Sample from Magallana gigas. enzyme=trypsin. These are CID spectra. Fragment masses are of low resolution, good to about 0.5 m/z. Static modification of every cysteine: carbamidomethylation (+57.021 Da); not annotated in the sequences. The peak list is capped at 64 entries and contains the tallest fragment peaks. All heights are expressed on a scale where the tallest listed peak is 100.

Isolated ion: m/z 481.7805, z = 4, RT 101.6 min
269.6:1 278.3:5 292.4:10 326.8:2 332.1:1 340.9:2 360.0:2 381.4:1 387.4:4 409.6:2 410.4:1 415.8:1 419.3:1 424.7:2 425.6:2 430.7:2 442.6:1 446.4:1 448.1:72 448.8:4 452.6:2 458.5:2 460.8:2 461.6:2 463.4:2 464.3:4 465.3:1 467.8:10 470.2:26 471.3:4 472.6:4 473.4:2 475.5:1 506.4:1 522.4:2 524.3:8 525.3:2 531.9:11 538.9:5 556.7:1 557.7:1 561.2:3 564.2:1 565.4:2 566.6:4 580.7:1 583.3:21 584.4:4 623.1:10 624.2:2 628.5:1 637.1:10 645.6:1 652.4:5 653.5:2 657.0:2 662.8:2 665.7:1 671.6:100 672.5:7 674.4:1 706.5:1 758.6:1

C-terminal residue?
That is lysine (K).

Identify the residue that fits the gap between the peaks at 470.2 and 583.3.
Here the gap is 113.1, a match for leucine or isoleucine (L/I) with its residue mass of 113.1.

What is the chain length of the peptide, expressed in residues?
Length: 16 residues.

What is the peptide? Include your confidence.
RPTDLPLRLPLQDVYK
Assignment confidence: 0.99
Other candidates: none

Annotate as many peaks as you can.
- b5^2, 292.4
- b6^2, 340.9
- y11^3, 448.1
- b12^3, 467.8
- b4, 470.2
- b4 13C, 471.3
- y4, 524.3
- y4 13C, 525.3
- b9^2, 531.9
- b5, 583.3
- b5 13C, 584.4
- y10^2, 623.1
- b11^2, 637.1
- y5, 652.4
- y5 13C, 653.5
- y11^2, 671.6